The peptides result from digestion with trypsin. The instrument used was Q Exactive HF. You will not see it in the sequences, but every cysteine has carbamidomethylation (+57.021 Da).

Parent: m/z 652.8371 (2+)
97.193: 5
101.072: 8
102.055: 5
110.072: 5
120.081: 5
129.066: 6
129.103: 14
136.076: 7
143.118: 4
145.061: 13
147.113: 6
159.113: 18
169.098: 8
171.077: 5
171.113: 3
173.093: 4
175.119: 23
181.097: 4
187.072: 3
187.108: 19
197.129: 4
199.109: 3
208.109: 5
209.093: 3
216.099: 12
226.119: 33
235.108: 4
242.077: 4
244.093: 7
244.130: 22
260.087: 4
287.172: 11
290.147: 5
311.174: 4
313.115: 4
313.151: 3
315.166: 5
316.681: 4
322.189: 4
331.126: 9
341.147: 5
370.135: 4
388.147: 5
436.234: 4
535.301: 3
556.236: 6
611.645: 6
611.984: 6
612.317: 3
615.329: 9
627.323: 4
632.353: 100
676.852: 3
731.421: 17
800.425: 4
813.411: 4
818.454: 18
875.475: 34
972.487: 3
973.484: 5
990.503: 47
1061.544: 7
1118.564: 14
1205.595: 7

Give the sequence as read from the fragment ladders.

Since the precursor at m/z 652.8371 has charge 2+, its neutral mass is 1303.660 Da.

Reading the y ions from the C-terminus, with water plus a proton (19.018) as the start:
y1 175.119: +156.101 = R
y2 322.189: +147.070 = F
y3 436.234: +114.045 = N
y4 535.301: +99.067 = V
y5 632.353: +97.052 = P
y6 731.421: +99.068 = V
y7 818.454: +87.033 = S
y8 875.475: +57.021 = G
y9 990.503: +115.028 = D
y10 1061.544: +71.041 = A
y11 1118.564: +57.020 = G
y12 1205.595: +87.031 = S
Delta mass, final y ion to intact peptide (MH+): 99.07 = V

b ions read from the N-terminal end; the starting point is a proton (1.007):
b2 187.108: +186.101 = possibly S + V (order not shown)
b3 244.130: +57.022 = G
b4 315.166: +71.036 = A

So the match is VSGADGSVPVNFR, and its mass works out to 1303.652 Da.

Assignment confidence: 99%
Matched peaks: 632.353 is y5, 990.503 is y9, 875.475 is y8, 226.119 is b3-H2O, 175.119 is y1, 244.130 is b3, 187.108 is b2, 818.454 is y7, 159.113 is a2, 731.421 is y6, 1118.564 is y11, 145.061 is SG internal, 216.099 is SGA internal, 287.172 is a4, 331.126 is SGAD internal, 615.329 is y5-NH3, 169.098 is b2-H2O, 101.072 is GA-CO internal, 1205.595 is y12, 1061.544 is y10, 244.093 is GAD internal, 129.066 is GA internal, 556.236 is b7-H2O, 315.166 is b4, 120.081 is imm F, 973.484 is y9-NH3, 242.077 is DGS-H2O internal, 311.174 is PVN internal, 260.087 is DGS internal, 436.234 is y3, 197.129 is VP internal, 322.189 is y2, 972.487 is y9-H2O, 535.301 is y4, 187.072 is AD internal